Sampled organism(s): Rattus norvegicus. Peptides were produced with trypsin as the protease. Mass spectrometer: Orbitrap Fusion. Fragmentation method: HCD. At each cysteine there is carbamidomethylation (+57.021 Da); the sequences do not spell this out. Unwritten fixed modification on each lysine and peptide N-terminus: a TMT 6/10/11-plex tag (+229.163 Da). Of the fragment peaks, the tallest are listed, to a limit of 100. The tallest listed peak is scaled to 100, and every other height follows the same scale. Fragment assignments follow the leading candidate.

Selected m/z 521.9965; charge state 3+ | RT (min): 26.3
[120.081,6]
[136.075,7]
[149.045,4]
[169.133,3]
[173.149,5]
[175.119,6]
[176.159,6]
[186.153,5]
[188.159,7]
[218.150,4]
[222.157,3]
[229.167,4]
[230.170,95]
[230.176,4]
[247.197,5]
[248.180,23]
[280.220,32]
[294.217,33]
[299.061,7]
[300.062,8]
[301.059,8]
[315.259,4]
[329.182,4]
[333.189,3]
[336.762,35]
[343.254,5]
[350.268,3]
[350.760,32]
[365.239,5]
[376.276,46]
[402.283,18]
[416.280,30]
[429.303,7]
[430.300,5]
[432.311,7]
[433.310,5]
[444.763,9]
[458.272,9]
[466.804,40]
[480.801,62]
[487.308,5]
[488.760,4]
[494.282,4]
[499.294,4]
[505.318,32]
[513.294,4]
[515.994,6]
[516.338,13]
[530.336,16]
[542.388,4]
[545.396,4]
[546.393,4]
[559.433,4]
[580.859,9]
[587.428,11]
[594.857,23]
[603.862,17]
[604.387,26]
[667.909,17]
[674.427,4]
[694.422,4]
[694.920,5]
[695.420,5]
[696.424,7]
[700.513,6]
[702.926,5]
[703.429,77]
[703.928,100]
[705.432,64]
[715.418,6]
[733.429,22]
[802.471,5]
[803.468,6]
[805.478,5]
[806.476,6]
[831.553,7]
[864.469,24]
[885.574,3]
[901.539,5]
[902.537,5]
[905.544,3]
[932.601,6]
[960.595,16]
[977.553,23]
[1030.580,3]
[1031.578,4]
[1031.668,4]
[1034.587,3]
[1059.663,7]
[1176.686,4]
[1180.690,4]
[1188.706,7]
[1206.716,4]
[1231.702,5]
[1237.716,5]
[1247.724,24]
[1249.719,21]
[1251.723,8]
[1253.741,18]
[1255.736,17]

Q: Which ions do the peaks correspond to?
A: 376.276 y1 +K, 505.318 y2 +E, 604.387 y3 +V, 733.429 y4 +E, 864.469 y5 +M, 977.553 y6 +L, 587.428 b1 +K, 294.217 b1++, 700.513 b2 +L, 350.760 b2++, 831.553 b3 +M, 416.280 b3++, 960.595 b4 +E, 480.801 b4++, 1059.663 b5 +V, 530.336 b5++, 1188.706 b6 +E, 594.857 b6++, 487.308 y2-H2O, 715.418 y4-H2O, 559.433 a1, 932.601 a4, 1031.668 a5, 515.994 prec-H2O+++, 230.170 tag ion

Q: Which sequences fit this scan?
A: {"KLMEVEK": "firm"}